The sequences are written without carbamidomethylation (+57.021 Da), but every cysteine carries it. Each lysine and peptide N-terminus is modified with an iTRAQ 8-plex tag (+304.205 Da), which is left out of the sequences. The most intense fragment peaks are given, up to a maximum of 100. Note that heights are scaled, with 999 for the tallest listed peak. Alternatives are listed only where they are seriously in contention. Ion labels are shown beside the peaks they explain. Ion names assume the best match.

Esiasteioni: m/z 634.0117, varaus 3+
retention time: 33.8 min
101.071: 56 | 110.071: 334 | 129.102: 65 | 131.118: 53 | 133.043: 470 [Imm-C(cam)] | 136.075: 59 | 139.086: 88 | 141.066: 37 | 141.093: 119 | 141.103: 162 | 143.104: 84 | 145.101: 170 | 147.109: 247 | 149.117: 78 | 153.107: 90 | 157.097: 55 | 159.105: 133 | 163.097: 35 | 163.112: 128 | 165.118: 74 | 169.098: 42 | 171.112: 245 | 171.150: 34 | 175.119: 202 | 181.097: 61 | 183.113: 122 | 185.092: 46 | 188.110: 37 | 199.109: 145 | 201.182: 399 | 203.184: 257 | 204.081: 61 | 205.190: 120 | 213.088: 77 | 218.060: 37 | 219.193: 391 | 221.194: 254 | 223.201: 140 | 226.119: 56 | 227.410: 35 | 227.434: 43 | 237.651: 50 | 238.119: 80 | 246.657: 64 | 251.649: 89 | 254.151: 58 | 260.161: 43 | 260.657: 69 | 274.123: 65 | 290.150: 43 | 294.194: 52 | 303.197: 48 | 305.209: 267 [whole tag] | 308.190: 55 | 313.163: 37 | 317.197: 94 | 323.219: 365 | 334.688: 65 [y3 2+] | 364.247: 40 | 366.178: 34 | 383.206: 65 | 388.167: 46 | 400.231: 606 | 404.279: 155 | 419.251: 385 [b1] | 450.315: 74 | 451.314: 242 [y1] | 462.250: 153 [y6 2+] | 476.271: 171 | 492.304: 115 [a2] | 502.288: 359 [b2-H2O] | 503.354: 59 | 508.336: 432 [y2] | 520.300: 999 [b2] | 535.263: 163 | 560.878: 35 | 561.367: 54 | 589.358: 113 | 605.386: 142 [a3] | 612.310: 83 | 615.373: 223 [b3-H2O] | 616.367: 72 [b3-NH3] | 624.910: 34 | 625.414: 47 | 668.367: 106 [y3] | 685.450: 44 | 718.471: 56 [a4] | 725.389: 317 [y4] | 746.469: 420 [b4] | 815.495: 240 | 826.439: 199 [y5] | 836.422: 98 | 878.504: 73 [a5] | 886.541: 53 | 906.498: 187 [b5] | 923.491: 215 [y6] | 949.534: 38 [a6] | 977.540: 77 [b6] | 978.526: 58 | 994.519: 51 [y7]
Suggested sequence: NTIICAPTGCGK (99%)
Molecular formula: C66[13C]14H138N22[15N]2O24S2; Calculated monoisotopic mass: 1899.0168 Da; Mass error: -1.8 ppm; Bond coverage: 10 of 11; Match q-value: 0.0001; Source protein: Antiviral innate immune response receptor RIG-I (RIGI, A0A8C2R0L0); Protein positions: 353-364; Organism: Capra hircus; Order not fixed by the main ion series: none

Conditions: Taxon: Capra hircus. Experimental condition: strain: Anhui white goat; material: ovary; itraq mix: prepubertal and pubertal ovaries. Protease: trypsin. Mass spectrometer used: Q Exactive HF.